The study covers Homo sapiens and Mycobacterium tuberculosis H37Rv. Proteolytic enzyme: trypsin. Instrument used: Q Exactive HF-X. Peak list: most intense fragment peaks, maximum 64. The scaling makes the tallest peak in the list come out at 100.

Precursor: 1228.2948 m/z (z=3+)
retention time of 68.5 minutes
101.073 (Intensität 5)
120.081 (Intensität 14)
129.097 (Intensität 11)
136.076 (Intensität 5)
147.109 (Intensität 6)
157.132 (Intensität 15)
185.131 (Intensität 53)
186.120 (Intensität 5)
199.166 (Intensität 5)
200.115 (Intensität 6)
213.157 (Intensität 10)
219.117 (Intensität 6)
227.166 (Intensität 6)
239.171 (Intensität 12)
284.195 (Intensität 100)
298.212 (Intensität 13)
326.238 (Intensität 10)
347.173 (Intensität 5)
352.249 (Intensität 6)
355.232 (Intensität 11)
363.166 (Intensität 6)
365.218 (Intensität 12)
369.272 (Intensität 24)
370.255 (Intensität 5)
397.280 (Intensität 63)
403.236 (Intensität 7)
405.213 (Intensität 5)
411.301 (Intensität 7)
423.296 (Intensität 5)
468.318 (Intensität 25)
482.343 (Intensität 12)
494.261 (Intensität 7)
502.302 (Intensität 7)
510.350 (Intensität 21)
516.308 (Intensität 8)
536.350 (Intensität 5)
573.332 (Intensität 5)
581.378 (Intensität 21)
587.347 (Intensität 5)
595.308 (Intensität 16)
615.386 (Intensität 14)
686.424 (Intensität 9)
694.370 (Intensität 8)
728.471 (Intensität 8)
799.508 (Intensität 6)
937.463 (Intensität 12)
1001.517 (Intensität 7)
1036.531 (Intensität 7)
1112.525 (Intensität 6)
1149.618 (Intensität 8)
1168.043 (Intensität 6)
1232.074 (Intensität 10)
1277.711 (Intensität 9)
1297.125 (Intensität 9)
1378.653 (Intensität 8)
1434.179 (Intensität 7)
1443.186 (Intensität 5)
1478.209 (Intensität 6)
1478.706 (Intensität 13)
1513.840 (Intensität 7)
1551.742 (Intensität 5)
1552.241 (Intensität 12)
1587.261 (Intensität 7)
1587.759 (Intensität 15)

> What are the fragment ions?
284.195	b3
397.280	b4
185.131	b2
595.308	y5
157.132	a2
1587.759	y26++ isotope
120.081	Imm-F
1478.706	y24++ isotope
298.212	int LIA
365.218	y3
1552.241	y25++ isotope
937.463	y8
1232.074	y20-NH3++
1277.711	y11
1297.125	y21++
1378.653	y22++
1149.618	y10
728.471	b7
1001.517	y17++
1513.840	y13
403.236	int IAFA
494.261	y4
1036.531	y9
1434.179	y23-NH3++
1587.261	y26++
1112.525	y18++
1168.043	y19-NH3++
799.508	b8
1478.209	y24++
363.166	int AQY
1551.742	y25++
347.173	int FAQ
136.076	Imm-Y
405.213	int QYL

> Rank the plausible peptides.
ALVLIAFAQYLQQC[+119.0041]PFEDHVKLVNEVTEFAK
Posterior probability: 0.90
Other candidates: n/a